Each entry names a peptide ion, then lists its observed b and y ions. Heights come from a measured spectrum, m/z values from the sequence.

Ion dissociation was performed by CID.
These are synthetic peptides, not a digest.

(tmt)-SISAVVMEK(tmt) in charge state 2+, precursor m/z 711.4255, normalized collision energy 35
317.202   290 b1
376.276   599 y1
430.286   290 b2
505.318   320 y2
517.318   310 b3
588.355   549 b4
636.359   799 y3
687.424   999 b5
735.427   919 y4
786.492   679 b6
834.496   470 y5
905.533   250 y6
917.533   260 b7
992.565   739 y7
1046.575   420 b8
1105.649   260 y8

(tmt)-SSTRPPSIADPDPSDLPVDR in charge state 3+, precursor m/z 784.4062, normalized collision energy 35
486.267   32 y4
599.351   580 y5
621.338   97 b10 2+
661.383   32 b4
727.378   999 b12 2+
876.934   354 b15 2+
898.463   902 y8
933.476   64 b16 2+
1089.050   161 b19 2+
1110.543   580 y10
1241.669   64 b10

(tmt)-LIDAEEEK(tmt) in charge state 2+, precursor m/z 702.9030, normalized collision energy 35
343.254   250 b1
376.276   699 y1
456.338   180 b2
475.237   100 y6 2+
505.318   460 y2
571.365   999 b3
634.361   260 y3
642.402   90 b4
763.404   90 y4
771.445   240 b5
834.441   859 y5
900.488   420 b6
949.468   290 y6
1029.530   629 b7
1062.552   310 y7

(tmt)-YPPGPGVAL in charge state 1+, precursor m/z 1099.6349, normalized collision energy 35
393.234   20 b1
456.282   20 y5
490.286   10 b2
513.303   40 y6
610.356   60 y7
644.361   30 b4
707.409   999 y8
798.435   10 b6
897.503   70 b7
968.540   80 b8

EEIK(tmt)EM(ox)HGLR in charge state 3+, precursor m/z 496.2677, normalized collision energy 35
175.119   235 y1
241.645   176 y4 2+
259.092   176 b2
288.203   59 y2
315.163   353 y5 2+
345.224   411 y3
365.221   59 b4 2+
372.177   176 b3
379.684   118 y6 2+
429.742   118 b5 2+
482.283   999 y4
558.313   529 y7 2+
571.789   118 b7 2+
600.300   118 b8 2+
614.855   294 y8 2+
629.319   235 y5
656.842   294 b9 2+
679.377   59 y9 2+
729.434   176 b4
758.361   118 y6
858.477   59 b5

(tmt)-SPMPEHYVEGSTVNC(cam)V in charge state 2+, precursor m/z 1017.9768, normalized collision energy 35
545.295   74 b3
585.794   999 b8 2+
650.316   74 b9 2+
678.826   111 b10 2+
771.391   37 b5
865.372   74 y8
879.422   222 b14 2+
908.450   74 b6
959.437   222 b15 2+
964.440   111 y9
1071.513   111 b7
1170.582   148 b8
1299.624   185 b9
1490.658   37 y13
1643.794   74 b13

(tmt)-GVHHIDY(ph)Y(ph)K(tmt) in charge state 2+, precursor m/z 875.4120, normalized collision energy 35
287.192   80 b1
376.276   80 y1
386.260   310 b2
387.235   40 b5 2+
523.319   410 b3
614.256   40 y6 2+
619.305   70 y2
660.378   390 b4
682.786   40 y7 2+
687.778   20 b8 2+
732.320   50 y8 2+
773.462   450 b5
862.335   639 y3
888.489   999 b6
977.362   280 y4
1090.446   220 y5
1131.519   70 b7
1227.505   230 y6
1364.564   180 y7
1374.548   60 b8
1463.632   30 y8

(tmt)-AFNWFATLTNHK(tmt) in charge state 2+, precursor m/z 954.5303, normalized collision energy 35
301.207   190 b1
376.276   629 y1
448.276   330 b2
471.782   10 y6 2+
513.335   480 y2
562.319   659 b3
580.835   10 y8 2+
627.378   370 y3
673.875   30 y9 2+
728.425   749 y4
730.896   70 y10 2+
748.398   789 b4
766.896   70 b11 2+
804.430   140 y11 2+
841.509   500 y5
895.466   999 b5
942.557   390 y6
966.503   440 b6
1013.594   909 y7
1067.551   490 b7
1160.662   889 y8
1180.635   320 b8
1281.683   270 b9
1346.742   380 y9
1395.726   260 b10
1460.785   310 y10
1532.785   250 b11
1607.853   200 y11

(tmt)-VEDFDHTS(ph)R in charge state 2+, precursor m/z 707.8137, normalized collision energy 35
329.239   30 b1
421.663   10 y6 2+
443.165   20 y3
458.281   90 b2
479.177   10 y7 2+
486.735   10 b6 2+
537.259   40 b7 2+
543.698   30 y8 2+
573.308   460 b3
580.224   350 y4
620.758   50 b8 2+
695.251   50 y5
720.377   40 b4
835.404   999 b5
842.319   210 y6
957.346   50 y7
972.462   30 b6
1073.510   30 b7
1086.389   30 y8
1240.508   20 b8

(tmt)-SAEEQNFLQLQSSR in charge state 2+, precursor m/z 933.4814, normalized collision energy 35
262.151   10 y2
317.202   300 b1
349.183   170 y3
388.239   300 b2
477.242   230 y4
489.772   240 y8 2+
517.282   909 b3
590.326   470 y5
646.325   889 b4
718.384   629 y6
774.383   639 b5
775.384   130 y13 2+
831.468   559 y7
888.426   799 b6
978.537   519 y8
1035.495   999 b7
1092.580   729 y9
1148.578   809 b8
1220.638   869 y10
1276.637   889 b9
1349.681   889 y11
1389.721   350 b10
1478.723   380 y12
1517.780   250 b11
1549.760   410 y13
1604.812   40 b12
1691.844   170 b13

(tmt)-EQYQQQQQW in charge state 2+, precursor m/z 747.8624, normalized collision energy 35
333.156   256 y2
359.213   128 b1
461.214   205 y3
487.271   256 b2
589.273   307 y4
650.335   384 b3
717.331   923 y5
778.393   718 b4
845.390   205 y6
906.452   692 b5
1008.453   128 y7
1034.510   999 b6
1136.512   103 y8
1162.569   743 b7
1290.628   179 b8